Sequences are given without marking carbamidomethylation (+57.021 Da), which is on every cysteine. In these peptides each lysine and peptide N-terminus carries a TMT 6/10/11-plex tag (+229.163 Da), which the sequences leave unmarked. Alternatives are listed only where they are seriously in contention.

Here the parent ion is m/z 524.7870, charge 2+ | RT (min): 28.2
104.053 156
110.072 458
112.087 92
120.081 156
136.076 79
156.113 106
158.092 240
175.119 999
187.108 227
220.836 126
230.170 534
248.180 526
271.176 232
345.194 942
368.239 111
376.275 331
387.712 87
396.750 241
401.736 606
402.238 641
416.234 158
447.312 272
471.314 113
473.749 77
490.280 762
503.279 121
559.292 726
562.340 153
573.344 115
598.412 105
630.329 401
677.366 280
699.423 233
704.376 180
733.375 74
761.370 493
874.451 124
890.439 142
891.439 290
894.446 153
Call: DVDAMLR [secure]
Elemental formula: C41[13C]4H78N11[15N]O14S
Calculated monoisotopic mass: 1047.5586 Da
Mass error: +0.8 ppm
Backbone bonds with an ion: 5 of 6
Marked peaks:
104.053: imm M
112.087: imm R-NH3
158.092: y1-NH3
175.119: y1
230.170: intact tag
271.176: y2-NH3
345.194: b1
490.280: y4
559.292: b3
630.329: b4
704.376: y6
733.375: a5
761.370: b5
874.451: b6

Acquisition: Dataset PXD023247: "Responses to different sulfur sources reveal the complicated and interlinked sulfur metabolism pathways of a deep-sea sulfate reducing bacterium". Source organism: Oceanidesulfovibrio marinus. The proteins underwent trypsin digestion. Acquisition: HCD on Q Exactive Plus.